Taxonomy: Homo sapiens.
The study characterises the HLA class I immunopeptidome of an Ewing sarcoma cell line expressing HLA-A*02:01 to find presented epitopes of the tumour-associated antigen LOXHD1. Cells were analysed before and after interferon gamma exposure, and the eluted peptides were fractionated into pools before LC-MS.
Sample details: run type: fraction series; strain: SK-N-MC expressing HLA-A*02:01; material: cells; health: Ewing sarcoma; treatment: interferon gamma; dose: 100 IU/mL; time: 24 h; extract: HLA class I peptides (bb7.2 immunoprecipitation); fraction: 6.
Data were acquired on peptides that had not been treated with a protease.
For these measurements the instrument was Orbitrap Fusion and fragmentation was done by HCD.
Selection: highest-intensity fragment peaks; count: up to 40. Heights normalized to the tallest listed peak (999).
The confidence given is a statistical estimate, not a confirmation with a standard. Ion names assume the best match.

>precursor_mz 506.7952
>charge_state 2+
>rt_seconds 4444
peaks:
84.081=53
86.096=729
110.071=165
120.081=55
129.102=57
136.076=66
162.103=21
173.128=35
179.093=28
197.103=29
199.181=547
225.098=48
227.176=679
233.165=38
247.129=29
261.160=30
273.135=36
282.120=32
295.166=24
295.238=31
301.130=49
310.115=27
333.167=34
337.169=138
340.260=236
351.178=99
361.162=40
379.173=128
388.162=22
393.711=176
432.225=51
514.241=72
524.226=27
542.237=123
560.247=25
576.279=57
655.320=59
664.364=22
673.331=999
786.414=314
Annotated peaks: {"y2": 295.166, "y3": 432.225, "y5": 576.279, "y6": 673.331, "y6++": 337.169, "y7": 786.414, "y7++": 393.711, "b2": 227.176, "b3": 340.260, "y6-H2O": 655.320, "a2": 199.181, "internal-SH-CO": 197.103, "internal-SH": 225.098, "internal-HY-CO": 273.135, "internal-GSH": 282.120, "internal-HY": 301.130, "internal-PGSH": 379.173, "internal-SHY": 388.162, "internal-PGSHY": 542.237, "L/I immonium": 86.096, "H immonium": 110.071, "Y immonium": 136.076}
Likeliest peptide: LLLPGSHYL, near certain, 99%
Mods: none
Elemental formula: C49H77N11O12
Bonds covered: 5 of 8
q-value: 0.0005
From protein: Pecanex-like protein 4 (PCNX4, Q63HM2)